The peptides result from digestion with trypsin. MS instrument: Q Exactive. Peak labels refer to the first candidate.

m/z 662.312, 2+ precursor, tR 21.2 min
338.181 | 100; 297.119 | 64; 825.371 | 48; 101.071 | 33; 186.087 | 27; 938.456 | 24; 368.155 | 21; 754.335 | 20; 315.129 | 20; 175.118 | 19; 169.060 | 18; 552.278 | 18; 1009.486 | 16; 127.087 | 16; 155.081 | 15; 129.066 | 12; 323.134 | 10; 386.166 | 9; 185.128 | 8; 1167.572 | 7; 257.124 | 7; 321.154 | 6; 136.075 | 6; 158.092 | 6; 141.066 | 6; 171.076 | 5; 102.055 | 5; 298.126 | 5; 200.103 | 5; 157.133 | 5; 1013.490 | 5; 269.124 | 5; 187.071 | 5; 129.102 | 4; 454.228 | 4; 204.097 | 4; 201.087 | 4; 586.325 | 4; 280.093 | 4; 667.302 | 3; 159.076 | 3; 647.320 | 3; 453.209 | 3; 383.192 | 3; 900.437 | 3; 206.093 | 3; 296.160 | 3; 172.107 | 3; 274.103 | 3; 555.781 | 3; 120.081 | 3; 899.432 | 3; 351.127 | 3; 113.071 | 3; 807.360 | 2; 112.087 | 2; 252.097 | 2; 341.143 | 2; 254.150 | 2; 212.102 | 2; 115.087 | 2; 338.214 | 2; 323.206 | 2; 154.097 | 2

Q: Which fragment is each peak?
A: 175.118 y(1) +R; 338.181 y(2) +Y; 453.209 y(3) +D; 552.278 y(4) +V; 667.302 y(5) +D; 754.335 y(6) +S; 825.371 y(7) +A; 938.456 y(8) +L; 1009.486 y(9) +A; 187.071 b(2) +EG; 315.129 b(3) +Q; 386.166 b(4) +A; 158.092 y(1)-NH3; 321.154 y(2)-NH3; 807.360 y(7)-H2O; 169.060 b(2)-H2O; 297.119 b(3)-H2O; 368.155 b(4)-H2O; 102.055 a(1); 159.076 a(2); 157.133 internal-AL-CO; 172.107 internal-QA-CO; 185.128 internal-AL; 186.087 internal-GQ; 200.103 internal-QA; 257.124 internal-GQA; 274.103 internal-ASD; 101.071 imm(Q); 112.087 imm(R-NH3); 136.075 imm(Y)

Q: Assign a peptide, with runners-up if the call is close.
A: EGQALASDVDYR
Match probability: 99%

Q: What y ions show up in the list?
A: y1, y2, y3, y4, y5, y6, y7, y8 and y9.

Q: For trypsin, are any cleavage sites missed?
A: No.

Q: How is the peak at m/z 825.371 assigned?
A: m/z 825.371 is assigned as y(7), that is, the last 7 residues (ASDVDYR), charge 1+.

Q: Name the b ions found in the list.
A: b2, b3 and b4.